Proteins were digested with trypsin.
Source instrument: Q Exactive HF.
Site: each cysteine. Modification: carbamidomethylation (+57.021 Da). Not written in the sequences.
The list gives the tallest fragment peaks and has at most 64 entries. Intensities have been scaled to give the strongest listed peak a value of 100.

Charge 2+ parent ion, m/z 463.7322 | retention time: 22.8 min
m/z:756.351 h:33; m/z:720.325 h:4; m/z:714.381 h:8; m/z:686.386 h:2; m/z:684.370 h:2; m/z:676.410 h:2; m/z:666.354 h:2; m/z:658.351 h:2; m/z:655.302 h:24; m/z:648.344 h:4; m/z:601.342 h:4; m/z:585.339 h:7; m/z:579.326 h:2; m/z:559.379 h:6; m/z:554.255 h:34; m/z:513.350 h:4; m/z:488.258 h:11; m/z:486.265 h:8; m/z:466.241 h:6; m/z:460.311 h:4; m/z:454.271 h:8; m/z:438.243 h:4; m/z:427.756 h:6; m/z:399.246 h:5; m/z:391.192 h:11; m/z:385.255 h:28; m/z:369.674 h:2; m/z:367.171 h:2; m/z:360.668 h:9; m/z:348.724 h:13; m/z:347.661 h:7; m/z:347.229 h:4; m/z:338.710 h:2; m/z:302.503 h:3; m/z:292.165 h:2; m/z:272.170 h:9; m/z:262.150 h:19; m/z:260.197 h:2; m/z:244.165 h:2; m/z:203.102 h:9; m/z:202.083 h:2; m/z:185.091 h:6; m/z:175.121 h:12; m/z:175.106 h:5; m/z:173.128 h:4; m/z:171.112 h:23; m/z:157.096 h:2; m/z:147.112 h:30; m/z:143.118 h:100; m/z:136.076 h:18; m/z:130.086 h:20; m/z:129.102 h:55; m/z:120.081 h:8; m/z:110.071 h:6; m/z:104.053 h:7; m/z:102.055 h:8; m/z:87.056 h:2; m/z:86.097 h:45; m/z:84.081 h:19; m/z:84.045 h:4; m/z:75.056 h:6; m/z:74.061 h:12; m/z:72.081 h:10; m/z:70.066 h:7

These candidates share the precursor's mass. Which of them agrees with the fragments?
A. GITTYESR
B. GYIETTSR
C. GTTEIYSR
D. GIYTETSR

A; GITTYESR. Matches (b and y ions) = 7 for A, 2 for B, 2 for C and 4 for D.

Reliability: 0.99
What each peak is:
m/z 175.121: y1
m/z 262.150: y2
m/z 391.192: y3
m/z 554.255: y4
m/z 655.302: y5
m/z 756.351: y6
m/z 171.112: b2
m/z 369.674: y6-H2O++
m/z 143.118: a2
m/z 244.165: a3
m/z 175.106: int(TT-CO)
m/z 185.091: int(TT-H2O)
m/z 203.102: int(TT)
m/z 74.061: immonium T
m/z 84.045: immonium E-H2O
m/z 86.097: immonium L/I
m/z 102.055: immonium E
m/z 136.076: immonium Y